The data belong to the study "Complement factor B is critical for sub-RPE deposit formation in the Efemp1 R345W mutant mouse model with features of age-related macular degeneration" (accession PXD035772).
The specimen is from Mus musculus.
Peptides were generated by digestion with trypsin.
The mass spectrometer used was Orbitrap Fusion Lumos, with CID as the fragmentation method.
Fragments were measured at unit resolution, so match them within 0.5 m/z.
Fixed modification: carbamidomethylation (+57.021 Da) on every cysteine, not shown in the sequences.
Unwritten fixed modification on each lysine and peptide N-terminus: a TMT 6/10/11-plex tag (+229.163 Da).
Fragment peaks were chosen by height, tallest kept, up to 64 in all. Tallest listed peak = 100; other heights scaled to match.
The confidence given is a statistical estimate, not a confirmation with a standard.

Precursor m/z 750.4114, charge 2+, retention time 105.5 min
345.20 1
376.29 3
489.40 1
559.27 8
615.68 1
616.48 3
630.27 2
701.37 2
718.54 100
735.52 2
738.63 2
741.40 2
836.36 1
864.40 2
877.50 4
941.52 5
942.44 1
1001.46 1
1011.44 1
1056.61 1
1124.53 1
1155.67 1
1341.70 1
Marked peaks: y1 +K = 376.29, y2 +I = 489.40, y6 = 941.52, b1 +D = 345.20, b3 +VD = 559.27, b5 +AA = 701.37, b6 +Y = 864.40, b7 +M(ox) = 1011.44, b8 +I = 1124.53, precursor-H2O++ = 741.40, y6 13C = 942.44
First choice: DVDAAYM(ox)IK, 0.99
Modifications: oxidation on M7
Formula: C61[13C]8H112N12[15N]2O20S
Precursor mass error: -1.6 ppm
Explained intensity: 19%
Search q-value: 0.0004
From protein: Keratin, type II cytoskeletal 4 (Krt4, P07744)
Observed mass: 1498.808 Da
Residues the ladder does not order: V2-D3